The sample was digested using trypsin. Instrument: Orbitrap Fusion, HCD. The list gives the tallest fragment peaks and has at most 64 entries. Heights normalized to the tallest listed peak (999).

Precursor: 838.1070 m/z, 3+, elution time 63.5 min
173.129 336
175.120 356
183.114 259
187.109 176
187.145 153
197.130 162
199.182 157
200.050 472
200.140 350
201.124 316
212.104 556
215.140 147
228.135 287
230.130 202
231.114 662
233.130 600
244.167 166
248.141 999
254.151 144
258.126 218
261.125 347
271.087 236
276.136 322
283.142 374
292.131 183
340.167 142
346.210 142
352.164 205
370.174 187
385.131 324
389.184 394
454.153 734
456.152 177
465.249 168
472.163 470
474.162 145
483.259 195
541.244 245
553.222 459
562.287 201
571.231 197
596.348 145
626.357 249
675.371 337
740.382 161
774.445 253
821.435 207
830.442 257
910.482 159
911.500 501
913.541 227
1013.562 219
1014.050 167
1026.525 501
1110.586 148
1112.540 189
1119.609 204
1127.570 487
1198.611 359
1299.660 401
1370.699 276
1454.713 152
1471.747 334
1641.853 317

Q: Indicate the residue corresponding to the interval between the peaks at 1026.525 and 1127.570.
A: The observed gap, 101.045, agrees with the residue mass of threonine (T), 101.048.

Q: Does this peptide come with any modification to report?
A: Yes (deamidation on N16).

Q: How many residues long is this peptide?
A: It contains 24 residues.

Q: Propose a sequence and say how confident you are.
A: QFPNASLIGLTATATN(deam)HVLTDAQK [99%]

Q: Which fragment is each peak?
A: a2 (248.141), b2-H2O (258.126), b2 (276.136), int(PNA) (283.142), y3 (346.210), int(N(deam)HV) (352.164), int(PNAS) (370.174), int(N(deam)HVL) (465.249), int(PNASL) (483.259), b5-NH3 (541.244), y5 (562.287), int(PNASLI) (596.348), y6 (675.371), b7-H2O (740.382), y7 (774.445), y16 2+ (821.435), b9-H2O (910.482), y8 (911.500), y9 (1026.525), y10 (1127.570), y11 (1198.611), y12 (1299.660), y13 (1370.699), y14-NH3 (1454.713), y14 (1471.747), y16 (1641.853)

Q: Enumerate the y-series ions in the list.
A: y3, y5, y6, y7, y8, y9, y10, y11, y12, y13, y14 and y16.

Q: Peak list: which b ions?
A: b2.

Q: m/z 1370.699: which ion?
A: Peak m/z 1370.699 -> y13: the last 13 residues (ATATNHVLTDAQK), charge 1+.

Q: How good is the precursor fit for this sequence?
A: Calc. m/z 838.1062, error +0.9 ppm.